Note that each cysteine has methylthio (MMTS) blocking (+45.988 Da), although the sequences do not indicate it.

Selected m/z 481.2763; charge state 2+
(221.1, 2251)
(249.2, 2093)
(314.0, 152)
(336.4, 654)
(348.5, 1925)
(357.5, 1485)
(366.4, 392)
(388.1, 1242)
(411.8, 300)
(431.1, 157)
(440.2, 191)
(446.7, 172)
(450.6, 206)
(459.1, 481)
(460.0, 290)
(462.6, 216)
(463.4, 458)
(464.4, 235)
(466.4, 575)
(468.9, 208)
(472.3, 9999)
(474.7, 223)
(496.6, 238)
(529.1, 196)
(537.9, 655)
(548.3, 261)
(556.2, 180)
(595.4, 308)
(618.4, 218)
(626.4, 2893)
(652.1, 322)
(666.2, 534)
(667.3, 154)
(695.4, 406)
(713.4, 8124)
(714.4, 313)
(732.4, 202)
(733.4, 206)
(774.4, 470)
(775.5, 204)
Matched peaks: 472.3 (p-H2O^2+); 713.4 (y6); 626.4 (y5); 221.1 (a2); 249.2 (b2); 348.5 (y6-H2O^2+); 357.5 (y6^2+); 695.4 (y6-H2O); 714.4 (y6 isotope)
Putative IDs:
- TFSPIQLR	0.98
Modified residues: none | Calculated mass: 960.5393 Da | Intensity explained: 74% | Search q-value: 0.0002 | Neutral mass: 960.538 Da

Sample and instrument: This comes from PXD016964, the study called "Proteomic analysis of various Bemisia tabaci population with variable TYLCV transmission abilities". The sample comes from Bemisia tabaci. Conditions of this sample: material: whole adult insects; medium: cotton seedlings. The digest was prepared with trypsin. Which instrument? LTQ Orbitrap Velos. Fragment tolerance: 0.5 m/z.